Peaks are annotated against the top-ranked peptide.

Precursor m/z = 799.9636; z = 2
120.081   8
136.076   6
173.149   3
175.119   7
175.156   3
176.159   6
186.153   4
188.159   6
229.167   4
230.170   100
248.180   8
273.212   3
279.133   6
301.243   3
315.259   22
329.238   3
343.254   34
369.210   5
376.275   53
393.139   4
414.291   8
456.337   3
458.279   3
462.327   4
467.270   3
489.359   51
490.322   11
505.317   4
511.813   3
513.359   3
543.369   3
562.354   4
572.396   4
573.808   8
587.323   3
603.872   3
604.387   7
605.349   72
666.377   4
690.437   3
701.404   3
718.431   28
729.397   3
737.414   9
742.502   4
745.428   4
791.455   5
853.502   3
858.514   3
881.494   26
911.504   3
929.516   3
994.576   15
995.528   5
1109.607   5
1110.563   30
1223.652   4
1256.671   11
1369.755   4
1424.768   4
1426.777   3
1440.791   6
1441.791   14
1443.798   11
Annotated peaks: y1 (376.275) | y2 (489.359) | y3 (604.387) | y6 (994.576) | y7 (1109.607) | y8 (1256.671) | b1 (343.254) | b2 (490.322) | b3 (605.349) | b4 (718.431) | b5 (881.494) | b6 (995.528) | b7 (1110.563) | b8 (1223.652) | y4-NH3 (701.404) | a1 (315.259) | a2 (462.327) | a4 (690.437) | a5 (853.502) | precursor-NH3^2 (791.455) | internal-YND (393.139) | imm F (120.081) | imm Y (136.076) | whole tag (230.170)
Proposed peptide: (+229.16)-LFDIYNDIK(+229.16)
Confidence in the match: 99%
Theoretical neutral mass: 1597.9121 Da
Share of listed intensity explained: 73%
Backbone bonds with an ion: 8 of 8
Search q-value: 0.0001
From protein: GH11066p (Dmel\CG10560, Q9VBS3)
Location: 238-246

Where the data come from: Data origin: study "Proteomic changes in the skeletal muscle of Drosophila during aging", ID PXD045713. The sample was prepared from Drosophila melanogaster. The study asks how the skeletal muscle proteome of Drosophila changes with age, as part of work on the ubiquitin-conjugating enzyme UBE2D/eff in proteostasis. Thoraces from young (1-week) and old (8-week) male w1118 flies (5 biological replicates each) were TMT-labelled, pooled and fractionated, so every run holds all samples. Digestion protease: trypsin. Note that the data were acquired on Orbitrap Fusion with HCD fragmentation.